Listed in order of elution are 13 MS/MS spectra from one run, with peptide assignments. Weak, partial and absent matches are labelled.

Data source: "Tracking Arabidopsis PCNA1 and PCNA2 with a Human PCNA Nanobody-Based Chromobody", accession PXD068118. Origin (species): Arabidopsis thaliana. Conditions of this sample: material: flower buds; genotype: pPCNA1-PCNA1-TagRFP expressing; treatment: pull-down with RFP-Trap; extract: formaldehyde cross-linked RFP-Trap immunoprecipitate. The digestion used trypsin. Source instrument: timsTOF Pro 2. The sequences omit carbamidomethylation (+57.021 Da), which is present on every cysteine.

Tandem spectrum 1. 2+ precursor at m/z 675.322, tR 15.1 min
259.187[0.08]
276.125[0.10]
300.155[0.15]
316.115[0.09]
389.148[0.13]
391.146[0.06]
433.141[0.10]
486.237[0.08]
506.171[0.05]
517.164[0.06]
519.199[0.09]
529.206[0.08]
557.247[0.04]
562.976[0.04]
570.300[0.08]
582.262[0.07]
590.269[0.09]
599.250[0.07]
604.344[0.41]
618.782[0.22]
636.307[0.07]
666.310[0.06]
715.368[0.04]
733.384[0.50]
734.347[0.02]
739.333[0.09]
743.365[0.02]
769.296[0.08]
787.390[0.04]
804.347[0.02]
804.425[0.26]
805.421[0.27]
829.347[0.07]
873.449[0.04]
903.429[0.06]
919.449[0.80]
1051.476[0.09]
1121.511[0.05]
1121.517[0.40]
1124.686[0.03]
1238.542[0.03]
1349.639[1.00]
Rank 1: LDAMDAETAEKR (99%)
Matched intensity: 71%; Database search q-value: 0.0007; Residues whose order the peaks leave open: T8-R12
Annotation:
| m/z | ion |
|---|---|
| 1349.639 | prec |
| 919.449 | y8 |
| 733.384 | y6 |
| 604.344 | y5 |
| 1121.517 | y10 |
| 804.425 | y7 |
| 618.782 | y11 2+ |
| 300.155 | b3 |
| 389.148 | int. AMDA |
| 433.141 | int. DAMD |
| 316.115 | int. DAE |
| 599.250 | b6-H2O |
| 829.347 | b8-H2O |
| 666.310 | prec-H2O 2+ |
| 715.368 | y6-H2O |
| 787.390 | y7-NH3 |

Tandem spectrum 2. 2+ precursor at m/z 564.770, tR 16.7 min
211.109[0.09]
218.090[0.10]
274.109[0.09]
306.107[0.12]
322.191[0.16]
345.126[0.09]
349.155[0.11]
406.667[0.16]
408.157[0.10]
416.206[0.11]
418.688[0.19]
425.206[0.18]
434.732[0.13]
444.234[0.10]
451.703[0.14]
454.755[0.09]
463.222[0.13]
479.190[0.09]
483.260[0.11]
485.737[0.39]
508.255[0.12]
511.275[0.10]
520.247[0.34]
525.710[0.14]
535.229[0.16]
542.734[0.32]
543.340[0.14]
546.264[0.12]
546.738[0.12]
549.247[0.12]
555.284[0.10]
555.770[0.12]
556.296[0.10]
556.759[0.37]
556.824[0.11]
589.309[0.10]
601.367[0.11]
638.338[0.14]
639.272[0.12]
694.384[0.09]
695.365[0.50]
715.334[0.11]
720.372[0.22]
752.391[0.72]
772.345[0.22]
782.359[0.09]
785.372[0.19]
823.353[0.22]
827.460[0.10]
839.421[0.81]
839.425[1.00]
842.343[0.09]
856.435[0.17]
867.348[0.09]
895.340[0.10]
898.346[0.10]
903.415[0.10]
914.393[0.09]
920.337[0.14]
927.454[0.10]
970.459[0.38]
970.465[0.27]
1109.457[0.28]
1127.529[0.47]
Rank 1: ASMSGYASGVAK (90%)
Matched intensity: 27%; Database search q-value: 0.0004; Residues whose order the peaks leave open: A1-S2, Y6-K12
Annotation:
| m/z | ion |
|---|---|
| 839.425 | y9 |
| 752.391 | y8 |
| 695.365 | y7 |
| 485.737 | y10 2+ |
| 520.247 | y11-H2O 2+ |
| 970.465 | y10 |
| 555.770 | prec-H2O 2+ |

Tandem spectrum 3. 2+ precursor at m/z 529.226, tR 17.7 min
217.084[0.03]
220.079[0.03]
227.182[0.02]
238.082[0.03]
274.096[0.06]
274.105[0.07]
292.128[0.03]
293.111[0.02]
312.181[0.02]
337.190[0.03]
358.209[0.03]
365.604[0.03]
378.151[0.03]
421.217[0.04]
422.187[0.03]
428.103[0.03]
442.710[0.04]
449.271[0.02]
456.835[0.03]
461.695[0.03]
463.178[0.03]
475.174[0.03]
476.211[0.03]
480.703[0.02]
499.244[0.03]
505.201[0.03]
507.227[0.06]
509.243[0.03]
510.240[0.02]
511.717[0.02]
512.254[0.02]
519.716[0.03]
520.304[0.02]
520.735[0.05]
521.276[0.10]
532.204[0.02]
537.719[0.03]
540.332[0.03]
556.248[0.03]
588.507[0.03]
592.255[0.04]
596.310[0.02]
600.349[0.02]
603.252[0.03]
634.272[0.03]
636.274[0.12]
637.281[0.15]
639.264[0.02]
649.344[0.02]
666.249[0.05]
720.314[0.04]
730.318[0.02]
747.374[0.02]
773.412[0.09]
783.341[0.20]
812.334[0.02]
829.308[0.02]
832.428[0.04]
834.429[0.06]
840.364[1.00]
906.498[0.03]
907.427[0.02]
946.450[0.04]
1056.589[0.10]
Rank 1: no peptide assigned

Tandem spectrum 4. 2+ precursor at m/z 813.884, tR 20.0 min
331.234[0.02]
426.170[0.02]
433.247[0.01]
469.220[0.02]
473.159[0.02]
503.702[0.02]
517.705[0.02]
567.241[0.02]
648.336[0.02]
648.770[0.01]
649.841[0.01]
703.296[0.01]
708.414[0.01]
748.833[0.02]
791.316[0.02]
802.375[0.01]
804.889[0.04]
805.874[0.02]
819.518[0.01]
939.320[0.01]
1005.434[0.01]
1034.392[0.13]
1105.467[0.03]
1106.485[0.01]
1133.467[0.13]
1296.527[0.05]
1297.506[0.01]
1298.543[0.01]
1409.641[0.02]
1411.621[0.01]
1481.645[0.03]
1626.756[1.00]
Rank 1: (ac)-SSDSSREENVYLAK (90%)
Matched intensity: 83%; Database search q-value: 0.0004; Residues whose order the peaks leave open: S1-D3, S4-E7, E8-N9, A13-K14
Annotation:
| m/z | ion |
|---|---|
| 1626.756 | prec |
| 1034.392 | b9 |
| 1133.467 | b10 |
| 1296.527 | b11 |
| 804.889 | prec-H2O 2+ |
| 331.234 | y3 |
| 648.336 | y11 2+ |
| 517.705 | b9 2+ |
| 791.316 | b7 |
| 1409.641 | b12 |
| 567.241 | b10 2+ |
| 648.770 | b11 2+ |

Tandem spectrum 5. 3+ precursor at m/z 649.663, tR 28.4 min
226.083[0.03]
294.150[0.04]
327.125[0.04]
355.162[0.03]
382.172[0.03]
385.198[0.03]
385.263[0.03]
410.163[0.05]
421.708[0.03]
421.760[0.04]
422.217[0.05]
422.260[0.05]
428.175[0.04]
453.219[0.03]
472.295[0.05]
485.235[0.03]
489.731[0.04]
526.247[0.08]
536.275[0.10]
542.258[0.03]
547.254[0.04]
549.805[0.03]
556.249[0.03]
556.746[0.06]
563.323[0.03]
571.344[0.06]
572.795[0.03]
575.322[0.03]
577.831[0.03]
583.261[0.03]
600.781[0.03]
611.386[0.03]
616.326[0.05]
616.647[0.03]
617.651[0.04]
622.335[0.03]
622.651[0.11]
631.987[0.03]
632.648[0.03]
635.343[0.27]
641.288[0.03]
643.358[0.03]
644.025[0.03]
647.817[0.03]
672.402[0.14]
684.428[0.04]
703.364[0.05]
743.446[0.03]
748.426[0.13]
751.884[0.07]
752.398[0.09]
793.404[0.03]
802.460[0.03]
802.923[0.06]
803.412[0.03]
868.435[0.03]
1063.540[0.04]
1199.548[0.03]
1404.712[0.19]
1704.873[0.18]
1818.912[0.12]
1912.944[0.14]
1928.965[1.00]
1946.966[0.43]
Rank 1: QNTTVDKPEDAIVIEM(ox)K (99%)
Matched intensity: 38%; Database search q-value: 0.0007; Residues whose order the peaks leave open: V5-P8, E9-A11, I14-E15, M16-K17
Annotation:
| m/z | ion |
|---|---|
| 1946.966 | prec |
| 635.343 | y5 |
| 1704.873 | y15 |
| 748.426 | y6 |
| 1818.912 | y16 |
| 536.275 | y4 |
| 526.247 | int. PEDAI |
| 751.884 | y13 2+ |
| 571.344 | y5-CH4SO |
| 684.428 | y6-CH4SO |
| 294.150 | y2 |
| 428.175 | b4-NH3 |
| 1063.540 | y9 |
| 1199.548 | b11 |
| 641.288 | b6-H2O |
| 385.198 | b7-H2O 2+ |
| 556.249 | b10-NH3 2+ |
| 226.083 | b2-NH3 |
| 647.817 | b12-H2O 2+ |
| 793.404 | y14-H2O 2+ |

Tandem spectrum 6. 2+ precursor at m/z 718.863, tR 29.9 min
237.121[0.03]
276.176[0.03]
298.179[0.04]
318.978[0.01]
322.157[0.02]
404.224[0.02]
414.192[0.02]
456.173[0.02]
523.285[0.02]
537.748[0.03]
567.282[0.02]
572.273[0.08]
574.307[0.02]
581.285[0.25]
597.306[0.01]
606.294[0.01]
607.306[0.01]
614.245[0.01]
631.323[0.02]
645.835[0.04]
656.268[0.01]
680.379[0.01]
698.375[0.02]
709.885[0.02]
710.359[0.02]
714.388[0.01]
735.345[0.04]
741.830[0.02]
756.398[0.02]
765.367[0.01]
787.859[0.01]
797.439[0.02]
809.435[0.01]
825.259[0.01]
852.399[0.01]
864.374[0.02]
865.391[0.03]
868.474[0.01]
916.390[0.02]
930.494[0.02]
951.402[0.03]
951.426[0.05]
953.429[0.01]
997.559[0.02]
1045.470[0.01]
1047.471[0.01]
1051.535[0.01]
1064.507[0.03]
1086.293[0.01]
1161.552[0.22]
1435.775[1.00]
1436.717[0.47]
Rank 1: FKPLSEEVMSNR (99%)
Matched intensity: 44%; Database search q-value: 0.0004; Residues whose order the peaks leave open: F1-K2, M9-R12
Annotation:
| m/z | ion |
|---|---|
| 1436.717 | prec |
| 581.285 | y10 2+ |
| 1161.552 | y10 |
| 572.273 | y10-H2O 2+ |
| 951.426 | y8 |
| 298.179 | int. PLS |
| 735.345 | y6 |
| 1064.507 | y9 |
| 276.176 | b2 |
| 864.374 | y7 |
| 710.359 | prec-NH3 2+ |
| 930.494 | b8 |
| 1047.471 | y9-NH3 |
| 606.294 | y5 |

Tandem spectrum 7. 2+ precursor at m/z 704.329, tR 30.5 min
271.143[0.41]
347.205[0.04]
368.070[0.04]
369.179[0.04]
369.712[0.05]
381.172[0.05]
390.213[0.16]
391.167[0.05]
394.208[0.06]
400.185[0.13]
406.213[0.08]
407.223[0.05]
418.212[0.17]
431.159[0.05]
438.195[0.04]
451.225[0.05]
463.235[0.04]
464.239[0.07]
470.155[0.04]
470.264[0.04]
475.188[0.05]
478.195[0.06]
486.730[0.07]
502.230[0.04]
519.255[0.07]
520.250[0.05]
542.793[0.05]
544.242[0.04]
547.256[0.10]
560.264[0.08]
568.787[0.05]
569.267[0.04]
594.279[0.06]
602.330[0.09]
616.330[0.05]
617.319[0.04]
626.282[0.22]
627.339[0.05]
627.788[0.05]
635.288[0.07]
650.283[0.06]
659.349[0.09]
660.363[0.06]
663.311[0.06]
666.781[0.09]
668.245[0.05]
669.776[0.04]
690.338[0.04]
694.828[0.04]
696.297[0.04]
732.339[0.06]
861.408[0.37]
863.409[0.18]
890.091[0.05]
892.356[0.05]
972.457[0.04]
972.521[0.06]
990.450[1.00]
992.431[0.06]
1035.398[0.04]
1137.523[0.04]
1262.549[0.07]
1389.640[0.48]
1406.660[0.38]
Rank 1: SSSRETGRENER (90%)
Matched intensity: 29%; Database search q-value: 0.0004; Residues whose order the peaks leave open: S1-R4, T6-R8, N10-R12
Annotation:
| m/z | ion |
|---|---|
| 990.450 | b9 |
| 861.408 | b8 |
| 418.212 | b4 |
| 547.256 | b5 |
| 486.730 | b9-H2O 2+ |
| 519.255 | a5 |
| 544.242 | b10-NH3 2+ |
| 972.457 | b9-H2O |

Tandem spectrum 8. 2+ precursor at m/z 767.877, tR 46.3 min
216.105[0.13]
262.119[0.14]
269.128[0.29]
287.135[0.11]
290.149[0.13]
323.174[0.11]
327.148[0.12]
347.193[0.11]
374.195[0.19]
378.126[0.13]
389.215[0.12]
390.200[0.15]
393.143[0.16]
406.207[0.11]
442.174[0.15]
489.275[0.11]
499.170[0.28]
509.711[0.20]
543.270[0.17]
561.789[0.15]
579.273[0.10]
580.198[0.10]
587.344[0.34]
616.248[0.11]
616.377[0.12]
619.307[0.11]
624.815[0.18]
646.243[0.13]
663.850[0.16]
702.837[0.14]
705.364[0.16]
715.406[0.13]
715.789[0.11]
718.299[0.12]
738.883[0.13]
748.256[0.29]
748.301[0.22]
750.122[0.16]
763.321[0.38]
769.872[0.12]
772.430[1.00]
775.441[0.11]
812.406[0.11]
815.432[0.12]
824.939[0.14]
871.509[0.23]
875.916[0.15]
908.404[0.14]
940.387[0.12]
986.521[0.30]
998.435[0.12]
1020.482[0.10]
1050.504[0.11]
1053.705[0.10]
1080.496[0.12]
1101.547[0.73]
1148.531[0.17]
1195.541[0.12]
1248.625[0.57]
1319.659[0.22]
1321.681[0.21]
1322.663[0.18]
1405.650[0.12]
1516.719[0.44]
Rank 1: NTAFDDVGQVVVDR (99%)
Matched intensity: 40%; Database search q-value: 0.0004; Residues whose order the peaks leave open: N1-T2, D13-R14
Annotation:
| m/z | ion |
|---|---|
| 772.430 | y7 |
| 1101.547 | y10 |
| 1248.625 | y11 |
| 763.321 | b7 |
| 587.344 | y5 |
| 986.521 | y9 |
| 269.128 | b3-H2O |
| 871.509 | y8 |
| 1319.659 | y12 |
| 624.815 | y11 2+ |
| 290.149 | y2 |
| 715.406 | y6 |
| 646.243 | b6-H2O |
| 389.215 | y3 |
| 287.135 | b3 |

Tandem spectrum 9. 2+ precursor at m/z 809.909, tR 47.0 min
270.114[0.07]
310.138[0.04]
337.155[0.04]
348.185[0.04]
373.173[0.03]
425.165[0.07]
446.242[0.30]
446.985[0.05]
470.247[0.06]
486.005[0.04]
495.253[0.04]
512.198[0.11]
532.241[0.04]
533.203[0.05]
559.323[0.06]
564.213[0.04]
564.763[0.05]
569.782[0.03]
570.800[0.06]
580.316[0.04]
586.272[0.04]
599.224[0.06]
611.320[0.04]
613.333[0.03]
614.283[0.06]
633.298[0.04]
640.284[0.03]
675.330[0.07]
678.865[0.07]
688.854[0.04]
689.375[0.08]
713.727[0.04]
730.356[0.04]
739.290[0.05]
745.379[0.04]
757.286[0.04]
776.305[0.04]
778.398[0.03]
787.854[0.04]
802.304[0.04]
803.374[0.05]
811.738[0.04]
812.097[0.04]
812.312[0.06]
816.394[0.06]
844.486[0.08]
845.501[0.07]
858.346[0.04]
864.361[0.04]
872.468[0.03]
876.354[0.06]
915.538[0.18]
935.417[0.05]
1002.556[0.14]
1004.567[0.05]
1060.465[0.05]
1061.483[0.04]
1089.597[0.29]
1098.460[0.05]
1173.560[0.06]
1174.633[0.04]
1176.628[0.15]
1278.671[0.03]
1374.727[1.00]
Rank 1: EDPTSSSATLALPAMK (99%)
Matched intensity: 59%; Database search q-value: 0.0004; Residues whose order the peaks leave open: P3-T4, L10-A11, P13-K16
Annotation:
| m/z | ion |
|---|---|
| 1374.727 | y14 |
| 446.242 | y4 |
| 1089.597 | y11 |
| 915.538 | y9 |
| 1176.628 | y12 |
| 1002.556 | y10 |
| 512.198 | b5-H2O |
| 844.486 | y8 |
| 425.165 | b4-H2O |
| 678.865 | y14-H2O 2+ |
| 559.323 | y5 |
| 599.224 | b6-H2O |
| 876.354 | b9 |
| 1173.560 | b12 |
| 1060.465 | b11 |
| 745.379 | y15 2+ |
| 858.346 | b9-H2O |
| 757.286 | b8-H2O |
| 613.333 | y6-NH3 |
| 373.173 | int. PTSS |

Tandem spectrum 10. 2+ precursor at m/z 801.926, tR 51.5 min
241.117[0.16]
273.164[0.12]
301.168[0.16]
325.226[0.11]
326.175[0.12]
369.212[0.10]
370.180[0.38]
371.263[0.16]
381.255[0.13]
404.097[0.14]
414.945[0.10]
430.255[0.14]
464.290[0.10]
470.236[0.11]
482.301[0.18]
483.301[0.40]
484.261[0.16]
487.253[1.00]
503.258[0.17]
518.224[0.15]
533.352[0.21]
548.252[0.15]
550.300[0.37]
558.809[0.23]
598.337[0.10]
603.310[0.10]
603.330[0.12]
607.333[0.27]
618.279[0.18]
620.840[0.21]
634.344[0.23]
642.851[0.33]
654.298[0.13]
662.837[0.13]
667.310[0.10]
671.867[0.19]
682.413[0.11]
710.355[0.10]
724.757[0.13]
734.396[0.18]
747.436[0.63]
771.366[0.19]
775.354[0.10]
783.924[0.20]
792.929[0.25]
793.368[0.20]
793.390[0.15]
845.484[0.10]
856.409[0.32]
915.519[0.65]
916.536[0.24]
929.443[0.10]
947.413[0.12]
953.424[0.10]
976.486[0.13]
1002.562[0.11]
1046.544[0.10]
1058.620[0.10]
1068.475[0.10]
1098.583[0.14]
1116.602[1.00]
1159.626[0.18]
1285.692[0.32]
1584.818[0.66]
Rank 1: IPGLTPPAPASNPAGSGV (90%)
Matched intensity: 33%; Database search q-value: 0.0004; Residues whose order the peaks leave open: I1-L4, P6-A8, P9-A10, P13-V18
Annotation:
| m/z | ion |
|---|---|
| 1116.602 | b12 |
| 487.253 | y6 |
| 915.519 | b10 |
| 747.436 | b8 |
| 856.409 | y10 |
| 792.929 | prec-H2O 2+ |
| 482.301 | b5 |
| 1098.583 | b12-H2O |
| 381.255 | b4 |
| 1002.562 | b11 |
| 369.212 | int. PGLT |
| 464.290 | b5-H2O |

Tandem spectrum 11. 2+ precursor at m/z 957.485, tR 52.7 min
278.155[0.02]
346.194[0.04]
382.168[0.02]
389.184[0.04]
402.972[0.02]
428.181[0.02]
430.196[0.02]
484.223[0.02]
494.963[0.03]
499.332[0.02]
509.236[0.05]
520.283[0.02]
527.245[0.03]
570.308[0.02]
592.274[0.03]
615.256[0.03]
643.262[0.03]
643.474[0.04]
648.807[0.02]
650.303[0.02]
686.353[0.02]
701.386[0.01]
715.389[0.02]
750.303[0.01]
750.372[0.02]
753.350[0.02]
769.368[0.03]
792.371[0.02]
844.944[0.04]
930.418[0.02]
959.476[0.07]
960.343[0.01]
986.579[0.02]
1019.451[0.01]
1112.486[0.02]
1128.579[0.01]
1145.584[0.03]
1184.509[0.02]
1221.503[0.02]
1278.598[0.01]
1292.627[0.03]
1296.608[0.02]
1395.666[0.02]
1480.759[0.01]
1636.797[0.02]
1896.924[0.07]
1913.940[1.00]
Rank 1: (pyro)-QNTTVDKPEDAIVIEMK (90%)
Matched intensity: 13%; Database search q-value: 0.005; Residues whose order the peaks leave open: Q1-N2, D6-V13, I14-E15, M16-K17
Annotation:
| m/z | ion |
|---|---|
| 509.236 | b5-H2O |
| 844.944 | y15 2+ |
| 389.184 | y3-H2O |
| 527.245 | b5 |
| 520.283 | y4 |
| 428.181 | b4 |
| 278.155 | y2 |
| 1636.797 | b15 |
| 753.350 | b7-NH3 |
| 1278.598 | b12-NH3 |

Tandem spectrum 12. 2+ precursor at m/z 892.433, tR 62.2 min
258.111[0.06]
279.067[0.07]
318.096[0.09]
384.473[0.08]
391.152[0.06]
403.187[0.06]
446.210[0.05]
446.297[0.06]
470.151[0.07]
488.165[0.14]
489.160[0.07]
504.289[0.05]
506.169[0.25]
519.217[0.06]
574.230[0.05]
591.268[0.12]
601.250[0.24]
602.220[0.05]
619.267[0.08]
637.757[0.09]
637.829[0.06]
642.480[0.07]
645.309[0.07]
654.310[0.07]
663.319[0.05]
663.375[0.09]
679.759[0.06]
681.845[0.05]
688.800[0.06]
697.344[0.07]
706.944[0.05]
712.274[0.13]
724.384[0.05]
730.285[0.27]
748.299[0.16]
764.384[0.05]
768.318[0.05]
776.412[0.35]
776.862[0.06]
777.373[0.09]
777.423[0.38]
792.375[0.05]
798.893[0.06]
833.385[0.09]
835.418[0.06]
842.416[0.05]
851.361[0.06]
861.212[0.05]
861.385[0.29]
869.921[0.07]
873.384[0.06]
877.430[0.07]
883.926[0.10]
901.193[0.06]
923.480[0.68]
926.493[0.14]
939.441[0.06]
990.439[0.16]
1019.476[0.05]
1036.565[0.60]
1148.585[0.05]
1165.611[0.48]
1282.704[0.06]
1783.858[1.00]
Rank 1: TSSDDIELFNTDSLVK (90%)
Matched intensity: 61%; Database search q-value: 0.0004; Residues whose order the peaks leave open: T1-D4, N10-D12, S13-K16
Annotation:
| m/z | ion |
|---|---|
| 1783.858 | prec |
| 923.480 | y8 |
| 1036.565 | y9 |
| 1165.611 | y10 |
| 776.412 | y7 |
| 861.385 | b8 |
| 730.285 | b7-H2O |
| 506.169 | b5 |
| 601.250 | b6-H2O |
| 748.299 | b7 |
| 990.439 | b9-H2O |
| 488.165 | b5-H2O |
| 883.926 | prec-NH3 2+ |
| 833.385 | y15-NH3 2+ |
| 619.267 | b6 |
| 391.152 | b4 |
| 446.297 | y4 |
| 258.111 | b3-H2O |
| 1148.585 | y10-NH3 |

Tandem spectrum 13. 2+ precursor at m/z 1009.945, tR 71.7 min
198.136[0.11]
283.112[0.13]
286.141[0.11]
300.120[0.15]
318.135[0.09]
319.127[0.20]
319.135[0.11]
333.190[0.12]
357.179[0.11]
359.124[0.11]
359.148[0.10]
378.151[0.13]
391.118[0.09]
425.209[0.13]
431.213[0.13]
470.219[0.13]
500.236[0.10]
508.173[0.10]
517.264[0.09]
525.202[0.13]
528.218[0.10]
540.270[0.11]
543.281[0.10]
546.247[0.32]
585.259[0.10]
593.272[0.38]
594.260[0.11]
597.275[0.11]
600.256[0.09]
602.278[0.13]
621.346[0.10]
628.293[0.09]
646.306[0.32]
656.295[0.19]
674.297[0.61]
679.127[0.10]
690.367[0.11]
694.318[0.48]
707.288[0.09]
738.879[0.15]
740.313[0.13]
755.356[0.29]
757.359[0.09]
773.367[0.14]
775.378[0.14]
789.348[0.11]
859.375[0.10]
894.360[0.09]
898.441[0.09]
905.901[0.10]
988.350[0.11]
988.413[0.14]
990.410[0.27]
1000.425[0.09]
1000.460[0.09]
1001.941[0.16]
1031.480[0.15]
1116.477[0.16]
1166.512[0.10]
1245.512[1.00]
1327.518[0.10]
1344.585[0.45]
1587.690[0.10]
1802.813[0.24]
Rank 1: DTTLNGGVEQM(ox)YTEMASR (90%)
Matched intensity: 17%; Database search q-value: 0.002; Residues whose order the peaks leave open: D1-T2, N5-G6, G7-Y12, E14-M15, A16-R18
Annotation:
| m/z | ion |
|---|---|
| 694.318 | y6 |
| 593.272 | y5 |
| 1802.813 | y16 |
| 300.120 | b3-H2O |
| 602.278 | b6 |
| 431.213 | b4 |
| 333.190 | y3 |
| 585.259 | b6-NH3 |
| 318.135 | b3 |